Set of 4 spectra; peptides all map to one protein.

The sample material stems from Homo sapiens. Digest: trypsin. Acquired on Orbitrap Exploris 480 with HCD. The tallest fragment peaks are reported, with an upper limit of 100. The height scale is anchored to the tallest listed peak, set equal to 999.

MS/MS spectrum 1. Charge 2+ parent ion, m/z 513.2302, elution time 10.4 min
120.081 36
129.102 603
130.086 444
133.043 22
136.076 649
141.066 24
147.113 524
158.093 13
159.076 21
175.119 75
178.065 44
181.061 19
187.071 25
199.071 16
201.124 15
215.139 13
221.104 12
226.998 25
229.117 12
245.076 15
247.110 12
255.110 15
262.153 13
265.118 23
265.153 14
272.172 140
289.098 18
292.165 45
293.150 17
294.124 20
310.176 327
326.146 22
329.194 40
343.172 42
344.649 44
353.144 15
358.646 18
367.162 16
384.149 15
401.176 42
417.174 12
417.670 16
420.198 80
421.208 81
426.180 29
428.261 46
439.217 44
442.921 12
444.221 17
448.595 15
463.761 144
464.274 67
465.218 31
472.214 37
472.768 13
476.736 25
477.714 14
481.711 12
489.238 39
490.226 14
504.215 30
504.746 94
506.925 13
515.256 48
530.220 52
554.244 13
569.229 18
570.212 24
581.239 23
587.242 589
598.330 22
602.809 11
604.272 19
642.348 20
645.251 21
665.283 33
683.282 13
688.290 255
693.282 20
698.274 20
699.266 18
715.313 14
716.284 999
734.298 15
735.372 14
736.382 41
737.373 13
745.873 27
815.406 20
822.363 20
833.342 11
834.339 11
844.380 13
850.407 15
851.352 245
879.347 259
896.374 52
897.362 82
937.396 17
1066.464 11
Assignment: ADREDEYK (confidence 99%)
Ions assigned:
  716.284 b6
  136.076 immonium Y
  129.102 y1-H2O
  587.242 b5
  147.113 y1
  130.086 y1-NH3
  310.176 y2
  879.347 b7
  688.290 a6
  851.352 a7
  421.208 y3-H2O
  420.198 y6 2+
  530.220 int(REDE)
  292.165 y2-H2O
  439.217 y3
  401.176 int(DRE)
  343.172 b3
  472.214 b4
  665.283 y5-H2O
  187.071 b2
  570.212 b5-NH3
  326.146 b3-NH3
  159.076 a2
  698.274 b6-H2O
  294.124 b5 2+
  822.363 y6-NH3
  358.646 b6 2+
  569.229 b5-H2O
  444.221 a4
  293.150 y2-NH3
  937.396 y7-NH3
  245.076 int(ED)
  477.714 y7 2+
  683.282 y5
  554.244 y4

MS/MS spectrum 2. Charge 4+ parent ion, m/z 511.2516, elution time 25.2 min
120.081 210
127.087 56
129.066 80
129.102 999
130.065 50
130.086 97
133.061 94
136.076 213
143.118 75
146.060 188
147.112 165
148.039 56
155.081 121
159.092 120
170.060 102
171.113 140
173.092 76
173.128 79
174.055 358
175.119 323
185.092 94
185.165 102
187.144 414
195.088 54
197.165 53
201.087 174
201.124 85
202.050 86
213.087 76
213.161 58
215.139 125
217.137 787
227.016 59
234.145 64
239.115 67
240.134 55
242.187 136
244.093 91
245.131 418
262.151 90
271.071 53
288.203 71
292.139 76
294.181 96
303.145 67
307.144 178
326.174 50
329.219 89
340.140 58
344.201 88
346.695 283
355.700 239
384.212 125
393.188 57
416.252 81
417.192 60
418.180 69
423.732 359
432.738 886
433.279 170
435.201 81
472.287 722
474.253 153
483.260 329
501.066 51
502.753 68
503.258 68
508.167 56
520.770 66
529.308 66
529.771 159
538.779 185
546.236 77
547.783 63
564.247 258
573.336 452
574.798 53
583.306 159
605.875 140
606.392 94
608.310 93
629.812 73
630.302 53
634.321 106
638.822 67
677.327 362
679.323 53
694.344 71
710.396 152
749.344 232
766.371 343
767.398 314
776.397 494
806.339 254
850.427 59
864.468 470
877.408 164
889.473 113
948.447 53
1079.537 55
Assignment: KLSSW(diox)DQAETPGHTPSLR (confidence 90%)
Ions assigned:
  432.738 y8 2+
  472.287 y4
  864.468 y8
  573.336 y5
  423.732 y8-H2O 2+
  483.260 y9 2+
  175.119 y1
  346.695 y6-H2O 2+
  355.700 y6 2+
  749.344 b6
  538.779 y10-H2O 2+
  877.408 b7
  583.306 y11 2+
  474.253 y9-H2O 2+
  710.396 y6
  242.187 b2
  384.212 y7 2+
  159.092 immonium W
  634.321 b5
  329.219 b3
  416.252 b4
  292.139 int(PGH)
  288.203 y2
  638.822 y12-NH3 2+
  547.783 y10 2+
  393.188 int(TPGH)
  508.167 int(SSW(diox)D)
  948.447 b8

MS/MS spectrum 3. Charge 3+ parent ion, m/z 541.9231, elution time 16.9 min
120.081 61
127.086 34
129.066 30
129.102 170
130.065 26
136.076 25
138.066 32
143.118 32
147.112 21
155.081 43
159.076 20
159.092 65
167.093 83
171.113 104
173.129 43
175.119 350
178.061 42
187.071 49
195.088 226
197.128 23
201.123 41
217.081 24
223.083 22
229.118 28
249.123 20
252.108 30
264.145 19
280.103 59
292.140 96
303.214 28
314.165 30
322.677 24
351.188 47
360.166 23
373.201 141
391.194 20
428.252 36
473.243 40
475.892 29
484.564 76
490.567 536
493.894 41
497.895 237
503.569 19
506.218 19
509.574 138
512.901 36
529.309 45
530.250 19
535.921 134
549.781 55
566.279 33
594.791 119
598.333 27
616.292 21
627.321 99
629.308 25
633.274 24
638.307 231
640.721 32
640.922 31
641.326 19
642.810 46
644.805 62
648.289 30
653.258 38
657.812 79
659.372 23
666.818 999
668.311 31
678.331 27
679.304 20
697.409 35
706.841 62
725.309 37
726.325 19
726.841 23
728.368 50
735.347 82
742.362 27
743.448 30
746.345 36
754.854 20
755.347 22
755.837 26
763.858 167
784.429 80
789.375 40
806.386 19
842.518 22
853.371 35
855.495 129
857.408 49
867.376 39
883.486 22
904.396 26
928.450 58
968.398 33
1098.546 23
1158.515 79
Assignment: PGHGSGWAETPRTDR (confidence 99%)
Ions assigned:
  666.818 y12 2+
  490.567 y13 3+
  175.119 y1
  638.307 y11 2+
  195.088 int(GH)
  763.858 y14 2+
  373.201 y6 2+
  509.574 y14 3+
  535.921 precursor-H2O 3+
  594.791 y10 2+
  627.321 y5-NH3
  292.140 b3
  167.093 int(GH-CO)
  735.347 y13 2+
  657.812 y12-H2O 2+
  159.092 immonium W
  928.450 y8-NH3
  728.368 y6-NH3
  857.408 y7-NH3
  155.081 b2
  473.243 y8 2+
  127.086 a2
  566.279 y9 2+
  314.165 y5-NH3 2+
  252.108 int(GHG)
  629.308 y11-H2O 2+
  217.081 int(TD)
  322.677 y5 2+
  726.841 y13-NH3 2+
  755.347 y14-NH3 2+
  391.194 y3
  754.854 y14-H2O 2+
  264.145 a3

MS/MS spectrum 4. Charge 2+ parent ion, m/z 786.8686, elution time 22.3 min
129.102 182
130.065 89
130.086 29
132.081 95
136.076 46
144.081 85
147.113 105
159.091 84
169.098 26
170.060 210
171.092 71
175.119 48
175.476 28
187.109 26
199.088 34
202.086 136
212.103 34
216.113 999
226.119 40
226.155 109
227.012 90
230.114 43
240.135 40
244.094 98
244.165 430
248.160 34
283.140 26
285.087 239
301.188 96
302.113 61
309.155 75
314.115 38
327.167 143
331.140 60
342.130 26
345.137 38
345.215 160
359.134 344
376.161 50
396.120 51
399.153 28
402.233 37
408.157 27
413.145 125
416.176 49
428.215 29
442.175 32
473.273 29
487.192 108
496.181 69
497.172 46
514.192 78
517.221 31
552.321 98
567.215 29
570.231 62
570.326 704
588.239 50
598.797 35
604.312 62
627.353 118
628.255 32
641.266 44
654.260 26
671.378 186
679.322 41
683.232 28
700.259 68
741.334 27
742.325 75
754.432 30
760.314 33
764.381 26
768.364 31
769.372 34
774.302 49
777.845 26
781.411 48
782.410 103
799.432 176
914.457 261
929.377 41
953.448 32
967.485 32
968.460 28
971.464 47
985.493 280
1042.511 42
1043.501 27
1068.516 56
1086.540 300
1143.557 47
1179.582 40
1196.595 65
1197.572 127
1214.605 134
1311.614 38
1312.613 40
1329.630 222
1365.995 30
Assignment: (cam)-WDQTADQTPGATPK (confidence 85%); or another sequence or form (confidence 15%)
Ions assigned:
  216.113 a1
  570.326 y6
  244.165 y2
  359.134 b2
  1086.540 y11
  985.493 y10
  914.457 y9
  1329.630 y13
  671.378 y7
  129.102 y1-H2O
  799.432 y8
  345.215 y3
  327.167 int(QTP)
  1214.605 y12
  1197.572 y12-NH3
  226.155 y2-H2O
  487.192 b3
  147.113 y1
  782.410 y8-NH3
  244.094 int(DQ)
  552.321 y6-H2O
  159.091 immonium W
  309.155 int(QTP-H2O)
  1196.595 y12-H2O
  570.231 b4-H2O
  331.140 a2
  1068.516 y11-H2O
  588.239 b4
  774.302 b6
  416.176 int(DQTA)
  781.411 y8-H2O
  641.266 b5-H2O
  230.114 int(QT)
  1312.613 y13-NH3
  226.119 int(PGA)
  1311.614 y13-H2O
  598.797 y12-H2O 2+
  212.103 int(QT-H2O)
  967.485 y10-H2O
  130.086 y1-NH3
  473.273 y5
  968.460 y10-NH3

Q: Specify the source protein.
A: Splicing factor 3B subunit 1 (SF3B1, O75533).

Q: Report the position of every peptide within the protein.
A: ADREDEYK (113-120), WDQTADQTPGATPK (200-213), KLSSWDQAETPGHTPSLR (214-231), PGHGSGWAETPRTDR (304-318).

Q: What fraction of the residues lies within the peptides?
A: 55 of the 1304 residues, or 4%.